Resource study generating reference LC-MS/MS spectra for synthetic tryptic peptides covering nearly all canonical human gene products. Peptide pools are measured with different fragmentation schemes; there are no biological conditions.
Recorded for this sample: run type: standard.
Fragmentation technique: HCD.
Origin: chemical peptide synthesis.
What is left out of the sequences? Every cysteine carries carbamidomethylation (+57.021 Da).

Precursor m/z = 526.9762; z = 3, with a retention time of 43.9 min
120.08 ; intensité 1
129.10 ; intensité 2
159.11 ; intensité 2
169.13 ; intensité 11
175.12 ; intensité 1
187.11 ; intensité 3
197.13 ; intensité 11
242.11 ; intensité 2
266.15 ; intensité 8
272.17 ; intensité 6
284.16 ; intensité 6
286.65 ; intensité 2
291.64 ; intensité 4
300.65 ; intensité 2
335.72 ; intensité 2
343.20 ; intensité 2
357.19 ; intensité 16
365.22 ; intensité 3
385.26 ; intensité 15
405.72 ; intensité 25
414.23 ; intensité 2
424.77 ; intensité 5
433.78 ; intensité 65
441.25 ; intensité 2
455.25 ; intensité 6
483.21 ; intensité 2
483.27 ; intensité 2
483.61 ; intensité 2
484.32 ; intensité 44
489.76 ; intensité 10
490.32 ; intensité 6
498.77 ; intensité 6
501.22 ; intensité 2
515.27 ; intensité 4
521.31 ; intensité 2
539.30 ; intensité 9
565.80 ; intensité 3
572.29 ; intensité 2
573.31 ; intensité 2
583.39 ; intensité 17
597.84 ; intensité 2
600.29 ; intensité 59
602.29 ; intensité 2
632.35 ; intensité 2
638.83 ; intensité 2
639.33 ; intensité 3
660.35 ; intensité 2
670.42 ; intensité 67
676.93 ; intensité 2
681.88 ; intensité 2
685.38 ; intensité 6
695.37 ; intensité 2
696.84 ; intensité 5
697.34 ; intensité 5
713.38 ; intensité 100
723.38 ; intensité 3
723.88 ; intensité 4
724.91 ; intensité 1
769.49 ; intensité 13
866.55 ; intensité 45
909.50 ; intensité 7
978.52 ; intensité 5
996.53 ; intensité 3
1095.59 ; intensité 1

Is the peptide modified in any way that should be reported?
No reportable modification.

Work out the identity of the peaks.
175.12 = y1 +R, 272.17 = y2 +P, 385.26 = y3 +L, 484.32 = y4 +V, 583.39 = y5 +V, 670.42 = y6 +S, 335.72 = y6 2+, 769.49 = y7 +V, 866.55 = y8 +P, 433.78 = y8 2+, 490.32 = y9 2+ +L, 501.22 = b4, 600.29 = b5 +V, 300.65 = b5 2+, 713.38 = b6 +L, 357.19 = b6 2+, 405.72 = b7 2+ +P, 909.50 = b8 +V, 455.25 = b8 2+, 996.53 = b9 +S, 498.77 = b9 2+, 1095.59 = b10 +V, 597.84 = b11 2+ +V, 424.77 = y8-H2O 2+, 483.21 = b4-H2O, 242.11 = b4-H2O 2+, 291.64 = b5-H2O 2+, 978.52 = b9-H2O, 489.76 = b9-H2O 2+, 539.30 = b10-H2O 2+, 572.29 = a5, 685.38 = a6, 159.11 = int SV-CO, 169.13 = int PV-CO, 187.11 = int SV, 197.13 = int PV, 266.15 = int PSV-H2O, 284.16 = int PSV

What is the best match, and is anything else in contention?
RCPSVLPVSVVLPR
Match confidence: near certain

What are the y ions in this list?
y1, y2, y3, y4, y5, y6, y7, y8 and y9.

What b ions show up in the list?
b4, b5, b6, b7, b8, b9, b10 and b11.